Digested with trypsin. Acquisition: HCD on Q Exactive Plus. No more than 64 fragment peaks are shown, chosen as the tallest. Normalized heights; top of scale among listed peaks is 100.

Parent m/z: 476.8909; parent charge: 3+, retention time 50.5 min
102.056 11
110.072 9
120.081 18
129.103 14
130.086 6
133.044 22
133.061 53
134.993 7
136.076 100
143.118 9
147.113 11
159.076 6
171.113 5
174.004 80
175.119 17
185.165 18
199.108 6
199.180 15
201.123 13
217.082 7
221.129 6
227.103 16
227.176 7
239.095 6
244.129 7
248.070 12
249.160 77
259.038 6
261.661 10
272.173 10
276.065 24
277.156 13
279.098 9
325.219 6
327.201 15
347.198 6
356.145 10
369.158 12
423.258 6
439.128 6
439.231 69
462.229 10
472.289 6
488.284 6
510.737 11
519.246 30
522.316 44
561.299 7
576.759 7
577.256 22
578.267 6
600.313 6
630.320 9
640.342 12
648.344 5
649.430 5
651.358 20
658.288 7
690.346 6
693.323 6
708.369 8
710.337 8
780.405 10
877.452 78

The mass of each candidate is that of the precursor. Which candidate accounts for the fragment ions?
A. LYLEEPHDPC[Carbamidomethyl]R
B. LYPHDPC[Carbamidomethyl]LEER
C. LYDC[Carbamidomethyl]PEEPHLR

C - LYDC[Carbamidomethyl]PEEPHLR. b and y ions matched: 4 for A, 4 for B and 11 for C.

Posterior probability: 99%
Fragment annotation: 175.119 is y1 | 522.316 is y4 | 261.661 is y4²⁺ | 651.358 is y5 | 780.405 is y6 | 877.452 is y7 | 439.231 is y7²⁺ | 519.246 is y8²⁺ | 576.759 is y9²⁺ | 658.288 is y10²⁺ | 277.156 is b2 | 510.737 is y8-NH3²⁺ | 249.160 is a2 | 199.108 is int(PE-CO) | 227.103 is int(PE) | 248.070 is int(DC[Carbamidomethyl]-CO) | 276.065 is int(DC[Carbamidomethyl]) | 279.098 is int(YD) | 356.145 is int(PEE) | 439.128 is int(YDC[Carbamidomethyl]) | 102.056 is immonium E | 110.072 is immonium H | 133.044 is immonium C(cam) | 136.076 is immonium Y